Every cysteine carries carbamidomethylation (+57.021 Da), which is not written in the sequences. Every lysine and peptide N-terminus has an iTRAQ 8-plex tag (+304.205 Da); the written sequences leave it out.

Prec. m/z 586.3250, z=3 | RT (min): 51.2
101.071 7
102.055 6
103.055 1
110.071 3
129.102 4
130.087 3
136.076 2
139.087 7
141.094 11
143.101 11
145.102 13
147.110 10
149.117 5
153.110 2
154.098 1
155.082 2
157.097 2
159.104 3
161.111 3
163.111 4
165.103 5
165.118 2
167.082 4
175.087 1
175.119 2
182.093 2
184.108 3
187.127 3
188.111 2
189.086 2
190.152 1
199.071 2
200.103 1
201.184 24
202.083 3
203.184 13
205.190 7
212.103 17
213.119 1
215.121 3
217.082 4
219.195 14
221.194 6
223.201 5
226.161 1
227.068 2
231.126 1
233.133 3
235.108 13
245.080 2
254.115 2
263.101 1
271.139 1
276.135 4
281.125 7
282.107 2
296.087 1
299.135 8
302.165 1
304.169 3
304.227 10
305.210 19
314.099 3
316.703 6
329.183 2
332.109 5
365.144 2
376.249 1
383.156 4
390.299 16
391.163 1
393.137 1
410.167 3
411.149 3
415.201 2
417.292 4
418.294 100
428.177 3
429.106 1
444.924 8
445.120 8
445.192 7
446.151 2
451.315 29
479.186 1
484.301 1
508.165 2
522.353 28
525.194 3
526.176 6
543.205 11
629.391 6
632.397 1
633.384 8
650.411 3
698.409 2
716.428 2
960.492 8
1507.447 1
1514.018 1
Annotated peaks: 451.315 [y1 +K] | 226.161 [y1^2] | 522.353 [y2 +A] | 650.411 [y3 +Q] | 418.294 [b1 +L] | 629.391 [b3 +PN] | 716.428 [b4 +S] | 960.492 [b6 +ED] | 632.397 [y3-18] | 633.384 [y3-17] | 698.409 [b4-18] | 390.299 [a1] | 281.125 [internal PNS-18] | 299.135 [internal PNS] | 314.099 [internal SED-18] | 332.109 [internal SED] | 391.163 [internal DFQ] | 428.177 [internal PNSE] | 446.151 [internal NSED] | 543.205 [internal PNSED] | 101.071 [immonium Q] | 102.055 [immonium E] | 305.210 [cleaved tag]
Peptide call: LPNSEDFQAK
Chance of being right: 99%
Modifications: only the fixed ones
Elemental formula: C64[13C]14H125N19[15N]2O24
Matched intensity: 46%
Bonds covered: 7 of 9
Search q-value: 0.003
Protein match: Similar to UV radiation resistance associated, isoform CRA_d (Uvrag, A6I6F4)
Order taken from the database: P2-N3, E5-D6

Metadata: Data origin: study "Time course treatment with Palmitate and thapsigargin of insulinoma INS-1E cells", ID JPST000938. The biological source of the sample is Rattus rattus. Sample conditions: material: INS-1E insulinoma cells; strain: INS-1E. The protease used was trypsin. Instrument used: LTQ Orbitrap Velos. Fragmentation used: HCD.